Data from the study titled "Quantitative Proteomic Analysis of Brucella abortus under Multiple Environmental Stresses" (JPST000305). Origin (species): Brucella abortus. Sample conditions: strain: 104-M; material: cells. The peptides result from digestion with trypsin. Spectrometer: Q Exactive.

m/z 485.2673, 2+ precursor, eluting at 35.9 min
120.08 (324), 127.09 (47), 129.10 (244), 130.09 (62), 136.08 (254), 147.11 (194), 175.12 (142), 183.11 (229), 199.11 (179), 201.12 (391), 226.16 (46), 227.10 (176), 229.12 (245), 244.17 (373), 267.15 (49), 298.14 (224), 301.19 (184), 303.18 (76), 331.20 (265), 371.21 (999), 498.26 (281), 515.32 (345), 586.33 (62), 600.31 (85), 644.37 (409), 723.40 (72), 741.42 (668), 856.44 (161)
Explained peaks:
* 147.11 = y1 +K
* 244.17 = y2 +P
* 331.20 = y3 +S
* 515.32 = y5 +AL
* 644.37 = y6 +E
* 741.42 = y7 +P
* 371.21 = y7^2+
* 856.44 = y8 +D
* 229.12 = b2 +ID
* 129.10 = y1-18
* 130.09 = y1-17
* 226.16 = y2-18
* 723.40 = y7-18
* 201.12 = a2
* 199.11 = int PE-28
* 227.10 = int PE
* 298.14 = int PEA
* 498.26 = int PEALS
Interpretation: IDPEALSPK, 99%
PTMs: none | Chemical formula: C43H72N10O15 | Theoretical neutral mass: 968.5179 Da | Precursor mass error: +2.3 ppm | Share of listed intensity explained: 79% | Bonds covered: 7 of 8 | Source protein: Hypothetical acetolactate synthase, large subunit (BruAb2_0288, Q579G2) | Position in protein: 538-546 | Species: Brucella abortus | Stretches of unproven order: A5-L6